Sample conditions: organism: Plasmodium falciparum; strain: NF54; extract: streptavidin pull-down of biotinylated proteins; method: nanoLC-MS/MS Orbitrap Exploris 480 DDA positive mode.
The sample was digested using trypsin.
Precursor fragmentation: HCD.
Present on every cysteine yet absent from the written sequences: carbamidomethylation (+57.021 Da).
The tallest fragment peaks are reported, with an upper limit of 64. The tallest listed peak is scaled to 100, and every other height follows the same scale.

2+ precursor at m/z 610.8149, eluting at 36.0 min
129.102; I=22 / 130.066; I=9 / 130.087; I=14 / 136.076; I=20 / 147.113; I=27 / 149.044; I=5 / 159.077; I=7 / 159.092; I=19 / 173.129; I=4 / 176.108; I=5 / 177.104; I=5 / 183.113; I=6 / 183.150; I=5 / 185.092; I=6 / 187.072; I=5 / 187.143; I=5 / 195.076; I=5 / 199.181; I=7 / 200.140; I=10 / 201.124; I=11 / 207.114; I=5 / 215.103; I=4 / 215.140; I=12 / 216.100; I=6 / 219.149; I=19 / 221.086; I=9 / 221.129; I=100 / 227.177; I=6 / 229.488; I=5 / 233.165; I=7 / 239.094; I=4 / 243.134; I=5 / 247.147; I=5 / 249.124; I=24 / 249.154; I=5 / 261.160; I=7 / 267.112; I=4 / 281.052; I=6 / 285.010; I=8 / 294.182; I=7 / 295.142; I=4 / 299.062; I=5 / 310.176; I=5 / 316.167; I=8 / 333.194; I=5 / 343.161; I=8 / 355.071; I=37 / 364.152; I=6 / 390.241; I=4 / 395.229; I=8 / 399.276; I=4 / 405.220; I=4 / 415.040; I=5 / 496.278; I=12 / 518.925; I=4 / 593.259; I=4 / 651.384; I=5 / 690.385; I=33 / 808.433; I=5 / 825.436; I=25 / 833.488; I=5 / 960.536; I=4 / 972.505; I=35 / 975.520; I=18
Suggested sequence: TFFSEITTFK
Estimated confidence: confident
Modifications: none; Elemental formula: C59H85N11O17; Precursor error: +2.3 ppm; Intensity explained: 40%; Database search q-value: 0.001; Order not shown by the fragments: T1-F2, S4-I6
Interpreted peaks:
- 129.102: y(1)-H2O
- 130.087: y(1)-NH3
- 147.113: y(1)
- 221.129: a(2)
- 249.124: b(2)
- 294.182: y(2)
- 364.152: int FSE
- 395.229: y(3)
- 496.278: y(4)
- 825.436: y(7)
- 972.505: y(8)